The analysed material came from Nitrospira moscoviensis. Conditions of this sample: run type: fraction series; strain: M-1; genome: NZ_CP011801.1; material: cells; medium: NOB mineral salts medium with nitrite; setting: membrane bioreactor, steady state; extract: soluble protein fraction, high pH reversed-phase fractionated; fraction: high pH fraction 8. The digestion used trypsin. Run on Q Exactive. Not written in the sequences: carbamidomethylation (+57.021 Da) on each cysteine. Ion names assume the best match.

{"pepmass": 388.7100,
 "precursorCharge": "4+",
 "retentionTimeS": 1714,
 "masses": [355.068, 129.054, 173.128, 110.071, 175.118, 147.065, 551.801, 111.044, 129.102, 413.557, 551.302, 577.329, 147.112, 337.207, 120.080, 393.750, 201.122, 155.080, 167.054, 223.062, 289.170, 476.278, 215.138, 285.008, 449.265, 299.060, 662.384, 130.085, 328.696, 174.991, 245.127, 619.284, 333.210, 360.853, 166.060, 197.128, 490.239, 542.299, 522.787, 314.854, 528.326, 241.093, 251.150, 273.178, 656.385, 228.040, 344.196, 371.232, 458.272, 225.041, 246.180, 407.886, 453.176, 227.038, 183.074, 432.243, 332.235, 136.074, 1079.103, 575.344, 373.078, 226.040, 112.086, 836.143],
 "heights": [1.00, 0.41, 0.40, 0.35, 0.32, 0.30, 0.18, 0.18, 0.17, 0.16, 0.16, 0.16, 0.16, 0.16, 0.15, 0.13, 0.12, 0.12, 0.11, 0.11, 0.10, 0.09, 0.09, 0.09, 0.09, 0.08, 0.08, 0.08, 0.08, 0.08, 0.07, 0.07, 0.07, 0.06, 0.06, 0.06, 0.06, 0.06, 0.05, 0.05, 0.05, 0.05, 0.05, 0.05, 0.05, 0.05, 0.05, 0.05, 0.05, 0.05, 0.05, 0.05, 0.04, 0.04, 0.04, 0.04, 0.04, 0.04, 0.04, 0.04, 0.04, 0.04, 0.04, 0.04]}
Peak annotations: 175.118 is y1+ +R, 273.178 is y4++ +TLR, 337.207 is y5++ +Q, 393.750 is y6++ +I, 458.272 is y7++ +E, 522.787 is y8++ +E, 551.302 is y9++ +G, 413.557 is y10+++ +H, 528.326 is y4-NH3+, 656.385 is y5-NH3+, 328.696 is y5-NH3++, 449.265 is y7-H2O++, 542.299 is y9-H2O++, 183.074 is b2-H2O+, 490.239 is b5-H2O+, 619.284 is b6-H2O+, 110.071 is imm(H), 112.086 is imm(R-NH3), 551.801 is y9++ M+1
Assignment: EAIHGEEIQTLRR (confidence 99%)
Chemical formula: C65H110N22O22
Theoretical neutral mass: 1550.8165 Da
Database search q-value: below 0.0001
Species: Nitrospira moscoviensis
Neutral mass: 1550.811 Da
Residues the ladder does not order: E1-I3, T10-R12